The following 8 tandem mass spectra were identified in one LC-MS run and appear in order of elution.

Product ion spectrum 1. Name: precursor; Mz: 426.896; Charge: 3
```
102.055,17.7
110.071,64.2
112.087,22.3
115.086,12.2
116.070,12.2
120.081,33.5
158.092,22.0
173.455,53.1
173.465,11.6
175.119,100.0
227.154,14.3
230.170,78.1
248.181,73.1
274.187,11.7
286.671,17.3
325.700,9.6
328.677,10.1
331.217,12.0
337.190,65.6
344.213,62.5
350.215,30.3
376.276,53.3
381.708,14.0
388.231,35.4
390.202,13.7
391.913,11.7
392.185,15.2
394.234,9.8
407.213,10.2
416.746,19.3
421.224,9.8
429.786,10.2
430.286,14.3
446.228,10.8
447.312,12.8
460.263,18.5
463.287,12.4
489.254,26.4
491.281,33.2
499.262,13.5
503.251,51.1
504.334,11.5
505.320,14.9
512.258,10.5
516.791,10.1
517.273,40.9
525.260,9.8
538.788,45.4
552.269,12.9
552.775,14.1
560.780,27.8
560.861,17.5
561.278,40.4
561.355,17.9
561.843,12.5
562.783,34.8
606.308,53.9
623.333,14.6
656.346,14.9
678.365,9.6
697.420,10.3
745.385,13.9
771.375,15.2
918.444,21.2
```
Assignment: [TMT6plex]-NFDRENVR
Posterior probability: 0.99
PTMs: a TMT 6/10/11-plex tag on the N-terminus; Stretches of unproven order: none
Fragment assignments:
```
102.055,17.7 immonium E
110.071,64.2 none
112.087,22.3 immonium R-NH3
115.086,12.2 none
116.070,12.2 none
120.081,33.5 immonium F
158.092,22.0 y1-NH3
173.455,53.1 none
173.465,11.6 none
175.119,100.0 y1
227.154,14.3 none
230.170,78.1 tag ion
248.181,73.1 none
274.187,11.7 y2
286.671,17.3 none
325.700,9.6 none
328.677,10.1 y5-NH3++
331.217,12.0 none
337.190,65.6 y5++
344.213,62.5 b1
350.215,30.3 none
376.276,53.3 none
381.708,14.0 b4++
388.231,35.4 y3
390.202,13.7 none
391.913,11.7 none
392.185,15.2 none
394.234,9.8 none
407.213,10.2 none
416.746,19.3 none
421.224,9.8 precursor-NH3+++
429.786,10.2 none
430.286,14.3 none
446.228,10.8 b5++
447.312,12.8 none
460.263,18.5 none
463.287,12.4 a2
489.254,26.4 none
491.281,33.2 b2
499.262,13.5 y4-H2O
503.251,51.1 b6++
504.334,11.5 none
505.320,14.9 none
512.258,10.5 none
516.791,10.1 none
517.273,40.9 y4
525.260,9.8 none
538.788,45.4 none
552.269,12.9 none
552.775,14.1 none
560.780,27.8 none
560.861,17.5 none
561.278,40.4 none
561.355,17.9 none
561.843,12.5 none
562.783,34.8 none
606.308,53.9 b3
623.333,14.6 none
656.346,14.9 y5-NH3
678.365,9.6 none
697.420,10.3 none
745.385,13.9 b4-NH3
771.375,15.2 y6-NH3
918.444,21.2 y7-NH3
```

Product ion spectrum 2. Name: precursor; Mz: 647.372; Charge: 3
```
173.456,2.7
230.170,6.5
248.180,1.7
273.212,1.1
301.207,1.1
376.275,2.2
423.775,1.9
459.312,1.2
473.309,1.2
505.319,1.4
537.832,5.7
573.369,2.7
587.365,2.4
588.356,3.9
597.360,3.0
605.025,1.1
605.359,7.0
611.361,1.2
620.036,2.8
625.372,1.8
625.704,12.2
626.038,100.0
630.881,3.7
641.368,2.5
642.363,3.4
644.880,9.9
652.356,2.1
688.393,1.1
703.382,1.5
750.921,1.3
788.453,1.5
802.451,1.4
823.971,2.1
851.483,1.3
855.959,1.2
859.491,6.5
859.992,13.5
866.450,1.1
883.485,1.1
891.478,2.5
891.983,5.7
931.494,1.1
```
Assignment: [TMT6plex]-ASTK[TMT6plex]VEVDM[Oxidation]EK[TMT6plex]
Posterior probability: 0.90
PTMs: a TMT 6/10/11-plex tag on the N-terminus, a TMT 6/10/11-plex tag on K4, oxidation on M9 and a TMT 6/10/11-plex tag on K11; Stretches of unproven order: S2-K4
Fragment assignments:
```
173.456,2.7 none
230.170,6.5 tag ion
248.180,1.7 none
273.212,1.1 a1
301.207,1.1 b1
376.275,2.2 y1
423.775,1.9 b4++
459.312,1.2 none
473.309,1.2 b5++
505.319,1.4 y2
537.832,5.7 b6++
573.369,2.7 none
587.365,2.4 b7++
588.356,3.9 y3-CH4SO
597.360,3.0 none
605.025,1.1 none
605.359,7.0 none
611.361,1.2 none
620.036,2.8 none
625.372,1.8 none
625.704,12.2 none
626.038,100.0 precursor-CH4SO+++
630.881,3.7 none
641.368,2.5 precursor-H2O+++
642.363,3.4 none
644.880,9.9 b8++
652.356,2.1 y3
688.393,1.1 none
703.382,1.5 y4-CH4SO
750.921,1.3 none
788.453,1.5 none
802.451,1.4 y5-CH4SO
823.971,2.1 none
851.483,1.3 none
855.959,1.2 none
859.491,6.5 none
859.992,13.5 none
866.450,1.1 y5
883.485,1.1 none
891.478,2.5 none
891.983,5.7 none
931.494,1.1 y6-CH4SO
```

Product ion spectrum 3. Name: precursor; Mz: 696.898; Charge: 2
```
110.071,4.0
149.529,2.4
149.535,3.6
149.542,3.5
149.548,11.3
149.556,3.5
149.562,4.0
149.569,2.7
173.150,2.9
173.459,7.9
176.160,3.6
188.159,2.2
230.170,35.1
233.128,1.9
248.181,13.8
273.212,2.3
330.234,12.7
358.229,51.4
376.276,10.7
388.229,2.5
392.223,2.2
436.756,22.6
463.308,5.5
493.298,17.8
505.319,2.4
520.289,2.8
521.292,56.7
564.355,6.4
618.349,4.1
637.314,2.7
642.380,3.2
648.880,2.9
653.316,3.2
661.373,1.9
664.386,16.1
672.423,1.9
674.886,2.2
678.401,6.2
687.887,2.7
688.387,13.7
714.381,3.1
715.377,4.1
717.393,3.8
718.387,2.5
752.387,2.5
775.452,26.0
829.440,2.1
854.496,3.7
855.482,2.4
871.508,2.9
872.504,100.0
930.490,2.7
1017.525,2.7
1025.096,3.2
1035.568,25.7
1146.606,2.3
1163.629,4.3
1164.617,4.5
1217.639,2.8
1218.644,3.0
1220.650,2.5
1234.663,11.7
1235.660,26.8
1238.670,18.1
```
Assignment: [TMT6plex]-QYPPNTSK[TMT6plex]
Posterior probability: 0.99
PTMs: a TMT 6/10/11-plex tag on the N-terminus and a TMT 6/10/11-plex tag on K8; Stretches of unproven order: none
Fragment assignments:
```
110.071,4.0 none
149.529,2.4 none
149.535,3.6 none
149.542,3.5 none
149.548,11.3 none
149.556,3.5 none
149.562,4.0 none
149.569,2.7 none
173.150,2.9 none
173.459,7.9 none
176.160,3.6 none
188.159,2.2 none
230.170,35.1 tag ion
233.128,1.9 none
248.181,13.8 none
273.212,2.3 none
330.234,12.7 a1
358.229,51.4 b1
376.276,10.7 y1
388.229,2.5 y5++
392.223,2.2 none
436.756,22.6 y6++
463.308,5.5 y2
493.298,17.8 a2
505.319,2.4 none
520.289,2.8 none
521.292,56.7 b2
564.355,6.4 y3
618.349,4.1 b3
637.314,2.7 none
642.380,3.2 none
648.880,2.9 none
653.316,3.2 none
661.373,1.9 y4-NH3
664.386,16.1 none
672.423,1.9 none
674.886,2.2 none
678.401,6.2 y4
687.887,2.7 precursor-H2O++
688.387,13.7 precursor-NH3++
714.381,3.1 none
715.377,4.1 none
717.393,3.8 none
718.387,2.5 none
752.387,2.5 none
775.452,26.0 y5
829.440,2.1 b5
854.496,3.7 y6-H2O
855.482,2.4 y6-NH3
871.508,2.9 none
872.504,100.0 y6
930.490,2.7 b6
1017.525,2.7 b7
1025.096,3.2 none
1035.568,25.7 y7
1146.606,2.3 none
1163.629,4.3 none
1164.617,4.5 none
1217.639,2.8 none
1218.644,3.0 none
1220.650,2.5 none
1234.663,11.7 none
1235.660,26.8 none
1238.670,18.1 none
```

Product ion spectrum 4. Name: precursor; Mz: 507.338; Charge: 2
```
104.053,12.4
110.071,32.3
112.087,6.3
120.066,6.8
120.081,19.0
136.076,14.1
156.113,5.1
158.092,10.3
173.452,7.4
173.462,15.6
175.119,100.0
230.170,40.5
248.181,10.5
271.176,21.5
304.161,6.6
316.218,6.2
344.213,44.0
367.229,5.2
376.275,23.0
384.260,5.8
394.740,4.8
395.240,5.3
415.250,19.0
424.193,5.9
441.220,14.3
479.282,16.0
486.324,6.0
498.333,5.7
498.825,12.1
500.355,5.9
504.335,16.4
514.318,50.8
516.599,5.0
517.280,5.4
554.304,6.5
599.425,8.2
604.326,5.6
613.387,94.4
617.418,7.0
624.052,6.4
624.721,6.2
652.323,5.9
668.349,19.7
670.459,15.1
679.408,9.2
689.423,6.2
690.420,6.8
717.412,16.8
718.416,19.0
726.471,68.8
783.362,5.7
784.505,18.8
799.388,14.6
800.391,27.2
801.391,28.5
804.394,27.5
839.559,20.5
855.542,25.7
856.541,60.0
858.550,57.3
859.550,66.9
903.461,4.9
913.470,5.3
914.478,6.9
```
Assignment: [TMT6plex]-NAVVILR
Posterior probability: 0.99
PTMs: a TMT 6/10/11-plex tag on the N-terminus; Stretches of unproven order: none
Fragment assignments:
```
104.053,12.4 none
110.071,32.3 none
112.087,6.3 immonium R-NH3
120.066,6.8 none
120.081,19.0 none
136.076,14.1 none
156.113,5.1 none
158.092,10.3 y1-NH3
173.452,7.4 none
173.462,15.6 none
175.119,100.0 y1
230.170,40.5 tag ion
248.181,10.5 none
271.176,21.5 y2-NH3
304.161,6.6 none
316.218,6.2 a1
344.213,44.0 b1
367.229,5.2 none
376.275,23.0 none
384.260,5.8 y3-NH3
394.740,4.8 none
395.240,5.3 none
415.250,19.0 b2
424.193,5.9 none
441.220,14.3 none
479.282,16.0 none
486.324,6.0 a3
498.333,5.7 precursor-H2O++
498.825,12.1 precursor-NH3++
500.355,5.9 y4
504.335,16.4 none
514.318,50.8 b3
516.599,5.0 none
517.280,5.4 none
554.304,6.5 none
599.425,8.2 y5
604.326,5.6 none
613.387,94.4 b4
617.418,7.0 none
624.052,6.4 none
624.721,6.2 none
652.323,5.9 none
668.349,19.7 none
670.459,15.1 y6
679.408,9.2 none
689.423,6.2 none
690.420,6.8 none
717.412,16.8 none
718.416,19.0 none
726.471,68.8 b5
783.362,5.7 none
784.505,18.8 none
799.388,14.6 none
800.391,27.2 none
801.391,28.5 none
804.394,27.5 none
839.559,20.5 b6
855.542,25.7 none
856.541,60.0 none
858.550,57.3 none
859.550,66.9 none
903.461,4.9 none
913.470,5.3 none
914.478,6.9 none
```
Looks chimeric with: [TMT6plex]-NYPIMNLHER/3 at m/z 505.94, with 304.161: y2, 441.220: y3, 554.304: y4, 604.326: b3, 668.349: y5, 717.412: b4, 799.388: y6

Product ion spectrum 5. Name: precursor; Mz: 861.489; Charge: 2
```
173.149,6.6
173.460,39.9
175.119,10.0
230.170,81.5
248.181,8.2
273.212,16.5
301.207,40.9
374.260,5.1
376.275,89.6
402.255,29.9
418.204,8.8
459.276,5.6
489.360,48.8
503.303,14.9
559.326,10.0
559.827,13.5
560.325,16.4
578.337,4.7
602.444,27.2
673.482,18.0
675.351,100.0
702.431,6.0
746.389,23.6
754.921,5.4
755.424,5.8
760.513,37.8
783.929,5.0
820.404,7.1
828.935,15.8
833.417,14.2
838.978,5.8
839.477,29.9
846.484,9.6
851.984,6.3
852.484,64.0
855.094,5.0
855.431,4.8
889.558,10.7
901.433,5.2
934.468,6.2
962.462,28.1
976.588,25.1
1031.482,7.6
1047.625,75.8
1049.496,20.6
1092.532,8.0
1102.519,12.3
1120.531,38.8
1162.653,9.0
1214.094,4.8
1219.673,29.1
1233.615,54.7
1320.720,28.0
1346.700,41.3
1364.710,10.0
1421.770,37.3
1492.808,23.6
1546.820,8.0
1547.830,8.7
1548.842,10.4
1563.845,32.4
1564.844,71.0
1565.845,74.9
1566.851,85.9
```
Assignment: [TMT6plex]-ATTGDASESALLK[TMT6plex]
Posterior probability: 0.99
PTMs: a TMT 6/10/11-plex tag on the N-terminus and a TMT 6/10/11-plex tag on K13; Stretches of unproven order: none
Fragment assignments:
```
173.149,6.6 none
173.460,39.9 none
175.119,10.0 none
230.170,81.5 tag ion
248.181,8.2 none
273.212,16.5 a1
301.207,40.9 b1
374.260,5.1 a2
376.275,89.6 y1
402.255,29.9 b2
418.204,8.8 none
459.276,5.6 none
489.360,48.8 y2
503.303,14.9 b3
559.326,10.0 none
559.827,13.5 none
560.325,16.4 b4
578.337,4.7 none
602.444,27.2 y3
673.482,18.0 y4
675.351,100.0 b5
702.431,6.0 none
746.389,23.6 b6
754.921,5.4 none
755.424,5.8 none
760.513,37.8 y5
783.929,5.0 none
820.404,7.1 none
828.935,15.8 none
833.417,14.2 b7
838.978,5.8 none
839.477,29.9 none
846.484,9.6 none
851.984,6.3 none
852.484,64.0 precursor-H2O++
855.094,5.0 none
855.431,4.8 none
889.558,10.7 y6
901.433,5.2 none
934.468,6.2 a8
962.462,28.1 b8
976.588,25.1 y7
1031.482,7.6 b9-H2O
1047.625,75.8 y8
1049.496,20.6 b9
1092.532,8.0 a10
1102.519,12.3 b10-H2O
1120.531,38.8 b10
1162.653,9.0 y9
1214.094,4.8 none
1219.673,29.1 y10
1233.615,54.7 b11
1320.720,28.0 y11
1346.700,41.3 b12
1364.710,10.0 none
1421.770,37.3 y12
1492.808,23.6 none
1546.820,8.0 none
1547.830,8.7 none
1548.842,10.4 none
1563.845,32.4 none
1564.844,71.0 none
1565.845,74.9 none
1566.851,85.9 none
```

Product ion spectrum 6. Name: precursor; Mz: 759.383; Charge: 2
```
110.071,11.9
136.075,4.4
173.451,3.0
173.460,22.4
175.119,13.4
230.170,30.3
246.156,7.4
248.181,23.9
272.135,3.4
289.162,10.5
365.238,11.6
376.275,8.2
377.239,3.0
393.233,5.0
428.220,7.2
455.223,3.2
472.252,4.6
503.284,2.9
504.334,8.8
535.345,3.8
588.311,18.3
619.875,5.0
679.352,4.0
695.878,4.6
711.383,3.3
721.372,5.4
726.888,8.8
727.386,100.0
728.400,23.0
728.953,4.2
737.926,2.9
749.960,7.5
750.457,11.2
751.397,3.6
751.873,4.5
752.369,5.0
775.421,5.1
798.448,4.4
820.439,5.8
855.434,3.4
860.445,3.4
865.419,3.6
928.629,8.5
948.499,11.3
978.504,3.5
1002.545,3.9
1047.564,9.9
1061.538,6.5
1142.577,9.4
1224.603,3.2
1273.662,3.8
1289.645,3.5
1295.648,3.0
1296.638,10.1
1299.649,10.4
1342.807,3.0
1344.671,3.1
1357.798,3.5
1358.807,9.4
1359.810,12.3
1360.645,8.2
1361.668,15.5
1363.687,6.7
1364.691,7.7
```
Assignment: [TMT6plex]-YM[Oxidation]IGEVQYGGR
Posterior probability: 0.90
PTMs: a TMT 6/10/11-plex tag on the N-terminus and oxidation on M2; Stretches of unproven order: G4-E5, V6-Y8
Fragment assignments:
```
110.071,11.9 none
136.075,4.4 immonium Y
173.451,3.0 none
173.460,22.4 none
175.119,13.4 y1
230.170,30.3 tag ion
246.156,7.4 none
248.181,23.9 none
272.135,3.4 y3-NH3
289.162,10.5 y3
365.238,11.6 a1
376.275,8.2 none
377.239,3.0 none
393.233,5.0 b1
428.220,7.2 none
455.223,3.2 none
472.252,4.6 none
503.284,2.9 none
504.334,8.8 none
535.345,3.8 none
588.311,18.3 none
619.875,5.0 none
679.352,4.0 y6
695.878,4.6 none
711.383,3.3 none
721.372,5.4 none
726.888,8.8 none
727.386,100.0 precursor-CH4SO++
728.400,23.0 none
728.953,4.2 none
737.926,2.9 none
749.960,7.5 none
750.457,11.2 none
751.397,3.6 none
751.873,4.5 none
752.369,5.0 none
775.421,5.1 b5-CH4SO
798.448,4.4 none
820.439,5.8 none
855.434,3.4 none
860.445,3.4 none
865.419,3.6 y8
928.629,8.5 none
948.499,11.3 none
978.504,3.5 y9
1002.545,3.9 b7-CH4SO
1047.564,9.9 none
1061.538,6.5 y10-CH4SO
1142.577,9.4 none
1224.603,3.2 none
1273.662,3.8 none
1289.645,3.5 none
1295.648,3.0 none
1296.638,10.1 none
1299.649,10.4 none
1342.807,3.0 none
1344.671,3.1 none
1357.798,3.5 none
1358.807,9.4 none
1359.810,12.3 none
1360.645,8.2 none
1361.668,15.5 none
1363.687,6.7 none
1364.691,7.7 none
```

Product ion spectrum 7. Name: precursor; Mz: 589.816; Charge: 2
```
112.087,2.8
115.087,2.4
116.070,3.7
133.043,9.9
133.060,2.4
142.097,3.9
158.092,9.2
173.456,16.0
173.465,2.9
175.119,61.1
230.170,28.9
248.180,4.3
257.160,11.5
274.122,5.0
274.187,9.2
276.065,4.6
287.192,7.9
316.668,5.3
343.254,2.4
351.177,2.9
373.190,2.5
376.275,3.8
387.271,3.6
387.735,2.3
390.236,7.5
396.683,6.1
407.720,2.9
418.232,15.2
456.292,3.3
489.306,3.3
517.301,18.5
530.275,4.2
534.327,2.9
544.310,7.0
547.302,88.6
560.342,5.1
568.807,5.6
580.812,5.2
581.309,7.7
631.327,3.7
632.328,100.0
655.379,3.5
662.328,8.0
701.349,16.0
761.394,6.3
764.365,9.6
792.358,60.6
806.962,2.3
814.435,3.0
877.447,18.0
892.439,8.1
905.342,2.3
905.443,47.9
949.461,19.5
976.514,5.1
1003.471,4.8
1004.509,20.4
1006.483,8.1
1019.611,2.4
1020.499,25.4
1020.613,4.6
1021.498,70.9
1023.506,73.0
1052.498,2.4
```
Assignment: [TMT6plex]-GMVDC[Carbamidomethyl]LVR
Posterior probability: 0.99
PTMs: a TMT 6/10/11-plex tag on the N-terminus and carbamidomethylation on C5; Stretches of unproven order: none
Fragment assignments:
```
112.087,2.8 immonium R-NH3
115.087,2.4 none
116.070,3.7 none
133.043,9.9 immonium C(cam)
133.060,2.4 none
142.097,3.9 none
158.092,9.2 y1-NH3
173.456,16.0 none
173.465,2.9 none
175.119,61.1 y1
230.170,28.9 tag ion
248.180,4.3 none
257.160,11.5 y2-NH3
274.122,5.0 C[Carbamidomethyl]L internal
274.187,9.2 y2
276.065,4.6 DC[Carbamidomethyl] internal
287.192,7.9 b1
316.668,5.3 none
343.254,2.4 none
351.177,2.9 none
373.190,2.5 C[Carbamidomethyl]LV internal
376.275,3.8 none
387.271,3.6 y3
387.735,2.3 none
390.236,7.5 a2
396.683,6.1 none
407.720,2.9 none
418.232,15.2 b2
456.292,3.3 none
489.306,3.3 a3
517.301,18.5 b3
530.275,4.2 y4-NH3
534.327,2.9 none
544.310,7.0 none
547.302,88.6 y4
560.342,5.1 none
568.807,5.6 none
580.812,5.2 precursor-H2O++
581.309,7.7 none
631.327,3.7 none
632.328,100.0 b4
655.379,3.5 none
662.328,8.0 y5
701.349,16.0 none
761.394,6.3 y6
764.365,9.6 a5
792.358,60.6 b5
806.962,2.3 none
814.435,3.0 none
877.447,18.0 a6
892.439,8.1 y7
905.342,2.3 none
905.443,47.9 b6
949.461,19.5 none
976.514,5.1 a7
1003.471,4.8 none
1004.509,20.4 b7
1006.483,8.1 none
1019.611,2.4 none
1020.499,25.4 none
1020.613,4.6 none
1021.498,70.9 none
1023.506,73.0 none
1052.498,2.4 none
```

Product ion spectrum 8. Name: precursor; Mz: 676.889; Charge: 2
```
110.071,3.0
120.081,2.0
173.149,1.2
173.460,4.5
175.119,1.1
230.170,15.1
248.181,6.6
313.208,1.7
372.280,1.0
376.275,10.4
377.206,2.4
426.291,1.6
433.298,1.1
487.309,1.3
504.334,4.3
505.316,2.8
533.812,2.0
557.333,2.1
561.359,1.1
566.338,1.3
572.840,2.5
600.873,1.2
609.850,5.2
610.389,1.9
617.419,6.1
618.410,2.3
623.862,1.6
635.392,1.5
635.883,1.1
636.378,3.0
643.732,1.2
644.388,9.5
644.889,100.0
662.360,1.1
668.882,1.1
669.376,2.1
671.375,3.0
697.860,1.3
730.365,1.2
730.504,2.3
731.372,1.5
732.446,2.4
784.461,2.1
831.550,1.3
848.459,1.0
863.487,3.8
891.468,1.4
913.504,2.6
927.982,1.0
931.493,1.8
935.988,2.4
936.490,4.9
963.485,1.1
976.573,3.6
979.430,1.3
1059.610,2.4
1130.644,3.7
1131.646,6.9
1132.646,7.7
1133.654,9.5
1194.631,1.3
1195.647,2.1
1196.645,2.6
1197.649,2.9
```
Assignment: [TMT6plex]-M[Oxidation]LMNIEK[TMT6plex]
Posterior probability: 0.90
PTMs: a TMT 6/10/11-plex tag on the N-terminus, oxidation on M1 and a TMT 6/10/11-plex tag on K7; Stretches of unproven order: none
Fragment assignments:
```
110.071,3.0 none
120.081,2.0 none
173.149,1.2 none
173.460,4.5 none
175.119,1.1 none
230.170,15.1 tag ion
248.181,6.6 none
313.208,1.7 none
372.280,1.0 none
376.275,10.4 y1
377.206,2.4 b1
426.291,1.6 b2-CH4SO
433.298,1.1 none
487.309,1.3 y2-H2O
504.334,4.3 none
505.316,2.8 y2
533.812,2.0 none
557.333,2.1 b3-CH4SO
561.359,1.1 none
566.338,1.3 none
572.840,2.5 none
600.873,1.2 none
609.850,5.2 none
610.389,1.9 none
617.419,6.1 none
618.410,2.3 y3
623.862,1.6 none
635.392,1.5 none
635.883,1.1 none
636.378,3.0 none
643.732,1.2 none
644.388,9.5 none
644.889,100.0 precursor-CH4SO++
662.360,1.1 none
668.882,1.1 none
669.376,2.1 none
671.375,3.0 b4-CH4SO
697.860,1.3 none
730.365,1.2 none
730.504,2.3 none
731.372,1.5 none
732.446,2.4 y4
784.461,2.1 b5-CH4SO
831.550,1.3 none
848.459,1.0 b5
863.487,3.8 y5
891.468,1.4 none
913.504,2.6 b6-CH4SO
927.982,1.0 none
931.493,1.8 none
935.988,2.4 none
936.490,4.9 none
963.485,1.1 none
976.573,3.6 y6
979.430,1.3 none
1059.610,2.4 none
1130.644,3.7 none
1131.646,6.9 none
1132.646,7.7 none
1133.654,9.5 none
1194.631,1.3 none
1195.647,2.1 none
1196.645,2.6 none
1197.649,2.9 none
```

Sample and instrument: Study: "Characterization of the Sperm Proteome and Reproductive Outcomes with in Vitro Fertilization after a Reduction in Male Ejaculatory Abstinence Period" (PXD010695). The sample was prepared from Homo sapiens. Experimental condition: material: sperm from semen; clinical group: normal. Proteolytic enzyme: trypsin. Mass spectrometer: Orbitrap Fusion. Fragmentation method: HCD.